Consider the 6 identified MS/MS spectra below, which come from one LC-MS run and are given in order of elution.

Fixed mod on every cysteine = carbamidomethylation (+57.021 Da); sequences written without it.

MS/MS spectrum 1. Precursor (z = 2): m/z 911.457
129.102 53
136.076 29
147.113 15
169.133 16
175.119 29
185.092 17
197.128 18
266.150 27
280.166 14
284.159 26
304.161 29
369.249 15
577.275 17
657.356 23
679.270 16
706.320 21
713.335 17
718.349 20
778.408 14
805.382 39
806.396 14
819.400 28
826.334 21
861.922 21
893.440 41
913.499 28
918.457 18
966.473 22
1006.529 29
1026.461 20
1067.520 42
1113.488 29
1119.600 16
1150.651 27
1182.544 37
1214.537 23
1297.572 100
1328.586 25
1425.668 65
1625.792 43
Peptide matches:
#1 VPSIKDDTFIEECLR, probability 0.99
Bond coverage: 12 of 14; Order not shown by the fragments: E12-L14
Peak annotations: 169.133 (a2), 175.119 (y1), 185.092 (int. PS), 197.128 (b2), 266.150 (b3-H2O), 284.159 (b3), 577.275 (y4), 706.320 (y5), 713.335 (y11 2+), 819.400 (y6), 861.922 (y14 2+), 966.473 (y7), 1067.520 (y8), 1182.544 (y9), 1297.572 (y10), 1425.668 (y11), 1625.792 (y13)

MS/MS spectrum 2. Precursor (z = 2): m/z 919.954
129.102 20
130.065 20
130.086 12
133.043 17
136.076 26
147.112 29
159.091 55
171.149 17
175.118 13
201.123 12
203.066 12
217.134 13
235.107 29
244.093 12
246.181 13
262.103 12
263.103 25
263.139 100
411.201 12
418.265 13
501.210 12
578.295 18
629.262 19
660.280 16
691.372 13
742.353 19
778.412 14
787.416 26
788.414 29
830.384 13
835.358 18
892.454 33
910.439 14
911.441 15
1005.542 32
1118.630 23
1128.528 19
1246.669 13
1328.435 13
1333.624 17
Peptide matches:
#1 GTGEM[+15.9949]TQLLNSLCTAVK, probability 0.99
Bond coverage: 10 of 16; Order not shown by the fragments: G1-T6, T14-A15
Peak annotations: 129.102 (y1-H2O), 130.086 (y1-NH3), 133.043 (immonium C(cam)), 147.112 (y1), 246.181 (y2), 418.265 (y4), 578.295 (y5), 691.372 (y6), 778.412 (y7), 892.454 (y8), 911.441 (precursor-NH3 2+), 1005.542 (y9), 1118.630 (y10), 1246.669 (y11)

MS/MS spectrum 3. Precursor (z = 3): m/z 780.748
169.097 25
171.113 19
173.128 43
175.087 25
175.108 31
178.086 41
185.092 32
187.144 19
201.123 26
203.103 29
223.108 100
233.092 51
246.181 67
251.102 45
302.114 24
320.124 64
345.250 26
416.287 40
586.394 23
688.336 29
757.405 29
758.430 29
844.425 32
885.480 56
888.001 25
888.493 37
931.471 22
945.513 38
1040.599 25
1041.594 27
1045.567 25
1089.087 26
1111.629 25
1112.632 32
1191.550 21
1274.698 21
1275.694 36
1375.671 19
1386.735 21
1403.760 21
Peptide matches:
#1 YSSLDCVLRPTEGYLAVAVVK, probability 0.90
Bond coverage: 8 of 20; Order not shown by the fragments: S3-L4, C6-L15, A16-V17, V20-K21
Peak annotations: 171.113 (int. AV), 173.128 (y3 2+), 201.123 (int. SL), 223.108 (a2), 233.092 (b2-H2O), 246.181 (y2), 251.102 (b2), 320.124 (b3-H2O), 345.250 (y3), 416.287 (y4), 586.394 (y6), 888.001 (y16 2+), 945.513 (y17 2+), 1045.567 (y19 2+), 1089.087 (y20 2+)

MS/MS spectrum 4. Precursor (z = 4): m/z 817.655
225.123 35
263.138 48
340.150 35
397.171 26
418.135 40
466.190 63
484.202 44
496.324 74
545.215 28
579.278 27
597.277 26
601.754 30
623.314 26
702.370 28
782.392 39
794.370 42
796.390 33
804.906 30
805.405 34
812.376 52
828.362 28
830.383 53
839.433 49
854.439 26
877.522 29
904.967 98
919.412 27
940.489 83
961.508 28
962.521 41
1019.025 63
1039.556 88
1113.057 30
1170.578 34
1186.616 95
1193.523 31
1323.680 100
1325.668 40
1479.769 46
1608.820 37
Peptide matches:
#1 ELDGSLSGAVNGMDITVEGVHFVTGGNDHLVK, probability 0.90
Bond coverage: 14 of 31; Order not shown by the fragments: E1-A9, V10-N11, G12-M13, G19-V20, G25-D28, H29-K32
Peak annotations: 225.123 (b2-H2O), 340.150 (b3-H2O), 397.171 (b4-H2O), 418.135 (int. NGMD), 484.202 (b5-H2O), 496.324 (y4), 597.277 (b6-H2O), 796.390 (y15-NH3 2+), 804.906 (y15 2+), 805.405 (y15 2+ isotope), 812.376 (b9-H2O), 830.383 (b9), 839.433 (y8), 854.439 (y16 2+), 904.967 (y17 2+), 940.489 (y9), 961.508 (y18 2+), 1019.025 (y19 2+), 1039.556 (y10), 1113.057 (y21 2+), 1186.616 (y11), 1323.680 (y12), 1479.769 (y14), 1608.820 (y15)

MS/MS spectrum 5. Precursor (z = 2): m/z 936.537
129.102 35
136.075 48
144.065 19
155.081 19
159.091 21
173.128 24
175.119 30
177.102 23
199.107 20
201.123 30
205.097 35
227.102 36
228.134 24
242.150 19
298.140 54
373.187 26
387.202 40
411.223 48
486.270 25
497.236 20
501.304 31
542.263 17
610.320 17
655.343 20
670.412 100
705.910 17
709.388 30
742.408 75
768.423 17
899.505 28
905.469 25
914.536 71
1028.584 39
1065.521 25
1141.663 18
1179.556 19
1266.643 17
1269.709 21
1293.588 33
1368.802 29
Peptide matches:
#1 GFLSVVQLNPFPAELIK, probability 0.90
Bond coverage: 7 of 16; Order not shown by the fragments: G1-F2, L3-V5, P10-F11, P12-K17
Peak annotations: 129.102 (y1-H2O), 177.102 (a2), 205.097 (b2), 387.202 (b4-H2O), 411.223 (int. PAEL), 486.270 (b5-H2O), 542.263 (int. PFPAE), 655.343 (int. PFPAEL), 670.412 (y6), 899.505 (y16-NH3 2+), 914.536 (y8), 1028.584 (y9), 1141.663 (y10), 1269.709 (y11), 1368.802 (y12)
Probably mixed in: AEPGSLLQEYINSINNCYPEEIVR [z=3] - 175.119 (y1), 298.140 (b3), 742.408 (y6), 905.469 (y7), 1293.588 (y10)

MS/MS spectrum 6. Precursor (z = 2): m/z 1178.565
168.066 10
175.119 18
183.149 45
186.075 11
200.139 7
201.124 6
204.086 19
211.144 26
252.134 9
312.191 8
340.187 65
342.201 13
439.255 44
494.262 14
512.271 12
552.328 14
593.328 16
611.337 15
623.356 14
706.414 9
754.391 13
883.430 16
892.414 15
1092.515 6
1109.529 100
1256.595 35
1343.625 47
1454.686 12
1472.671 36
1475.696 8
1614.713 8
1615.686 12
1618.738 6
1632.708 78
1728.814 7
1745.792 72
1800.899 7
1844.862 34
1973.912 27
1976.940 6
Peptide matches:
#1 ATPIEVLCESFPEEMATYLR, probability 0.99
Bond coverage: 13 of 19; Organism: Ovis aries; Order not shown by the fragments: A1-T2, P3-I4, P12-E13, A16-L19
Peak annotations: 175.119 (y1), 183.149 (int. PI-CO), 211.144 (int. PI), 252.134 (b3-H2O), 312.191 (int. TPI), 340.187 (int. PIE), 342.201 (int. IEV), 439.255 (int. PIEV), 494.262 (b5-H2O), 512.271 (b5), 593.328 (b6-H2O), 611.337 (b6), 623.356 (y5), 706.414 (b7-H2O), 754.391 (y6), 883.430 (y7), 1092.515 (y18 2+), 1109.529 (y9), 1256.595 (y10), 1343.625 (y11), 1454.686 (y12-H2O), 1472.671 (y12), 1614.713 (y13-H2O), 1615.686 (y13-NH3), 1632.708 (y13), 1745.792 (y14), 1844.862 (y15), 1973.912 (y16)

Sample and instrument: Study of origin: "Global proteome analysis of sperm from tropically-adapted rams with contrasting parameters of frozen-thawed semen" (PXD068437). Sample species: Ovis aries. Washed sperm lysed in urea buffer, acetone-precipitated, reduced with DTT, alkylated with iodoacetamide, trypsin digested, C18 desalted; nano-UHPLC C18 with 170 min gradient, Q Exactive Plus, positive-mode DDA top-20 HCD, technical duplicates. Recorded for this sample: strain: hair sheep. Digestion was done with trypsin. The mass spectrometer was Q Exactive Plus.